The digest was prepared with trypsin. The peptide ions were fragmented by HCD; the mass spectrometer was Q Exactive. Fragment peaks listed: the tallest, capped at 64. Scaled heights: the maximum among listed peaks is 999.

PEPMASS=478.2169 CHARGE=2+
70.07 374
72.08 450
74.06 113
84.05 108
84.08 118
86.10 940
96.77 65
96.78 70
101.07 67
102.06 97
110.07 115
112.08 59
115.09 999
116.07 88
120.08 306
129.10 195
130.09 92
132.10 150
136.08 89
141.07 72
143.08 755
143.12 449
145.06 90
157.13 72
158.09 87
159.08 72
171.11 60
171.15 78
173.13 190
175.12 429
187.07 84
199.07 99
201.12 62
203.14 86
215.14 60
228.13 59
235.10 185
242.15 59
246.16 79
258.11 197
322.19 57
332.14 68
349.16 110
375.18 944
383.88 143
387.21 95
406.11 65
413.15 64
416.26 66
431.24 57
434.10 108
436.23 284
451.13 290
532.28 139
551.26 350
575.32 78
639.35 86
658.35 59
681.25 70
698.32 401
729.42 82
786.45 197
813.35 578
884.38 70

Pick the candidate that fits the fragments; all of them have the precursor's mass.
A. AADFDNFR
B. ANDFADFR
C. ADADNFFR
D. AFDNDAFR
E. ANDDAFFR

AADFDNFR, candidate A. b and y ions with a match: 9 for A, 3 for B, 6 for C, 3 for D and 3 for E.

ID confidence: 0.99
Fragment assignments: {"a2": 115.09, "b2": 143.08, "y6": 813.35, "y1": 175.12, "y5": 698.32, "y4": 551.26, "immonium F": 120.08, "y3": 436.23, "b3": 258.11, "y1-17": 158.09, "y7": 884.38, "y2": 322.19}